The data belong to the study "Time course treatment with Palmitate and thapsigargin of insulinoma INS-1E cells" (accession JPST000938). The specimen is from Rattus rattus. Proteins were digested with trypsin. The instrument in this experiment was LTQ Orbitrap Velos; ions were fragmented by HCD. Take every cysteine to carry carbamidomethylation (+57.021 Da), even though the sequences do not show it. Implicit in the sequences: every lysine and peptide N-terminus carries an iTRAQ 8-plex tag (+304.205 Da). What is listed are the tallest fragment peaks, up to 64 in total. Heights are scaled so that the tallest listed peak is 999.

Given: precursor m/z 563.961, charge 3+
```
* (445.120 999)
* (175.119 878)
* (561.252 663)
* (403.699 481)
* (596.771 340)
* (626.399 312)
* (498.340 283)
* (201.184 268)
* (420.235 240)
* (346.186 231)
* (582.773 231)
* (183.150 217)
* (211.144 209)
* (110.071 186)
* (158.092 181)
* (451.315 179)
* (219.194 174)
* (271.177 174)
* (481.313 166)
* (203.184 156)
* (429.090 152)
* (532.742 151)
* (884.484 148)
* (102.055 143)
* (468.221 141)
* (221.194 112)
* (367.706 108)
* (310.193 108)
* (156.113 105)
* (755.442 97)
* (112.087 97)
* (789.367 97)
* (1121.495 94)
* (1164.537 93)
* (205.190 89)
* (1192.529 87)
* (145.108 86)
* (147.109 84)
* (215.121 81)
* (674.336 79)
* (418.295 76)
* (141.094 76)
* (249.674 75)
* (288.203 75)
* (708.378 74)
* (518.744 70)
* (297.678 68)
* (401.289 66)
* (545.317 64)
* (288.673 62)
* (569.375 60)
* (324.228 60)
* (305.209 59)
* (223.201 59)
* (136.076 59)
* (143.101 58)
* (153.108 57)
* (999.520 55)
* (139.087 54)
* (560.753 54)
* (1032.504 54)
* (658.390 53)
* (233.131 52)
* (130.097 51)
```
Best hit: DRDDEEGAPLLR
Assignment confidence: 99%
Backbone bonds with an ion: 11 of 11
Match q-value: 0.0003
From protein: H(+)/Cl(-) exchange transporter 7 (Clcn7, P51799)
Protein positions: 14-25
Peak identities: Imm-E (102.055) | Imm-R-NH3 (112.087) | y1-NH3 (158.092) | y1 (175.119) | int. PL-CO (183.150) | int. PL (211.144) | y4(2+) (249.674) | y2-NH3 (271.177) | y2 (288.203) | b2(2+) (288.673) | intact tag (305.209) | int. PLL (324.228) | b3(2+) (346.186) | y3 (401.289) | b4(2+) (403.699) | b1 (420.235) | b5(2+) (468.221) | y4-NH3 (481.313) | y4 (498.340) | b6(2+) (532.742) | b7(2+) (561.252) | y5 (569.375) | b8(2+) (596.771) | y6 (626.399) | b3-NH3 (674.336) | y7 (755.442) | b4-NH3 (789.367) | y8 (884.484) | y9 (999.520) | b7 (1121.495) | a8 (1164.537) | b8 (1192.529)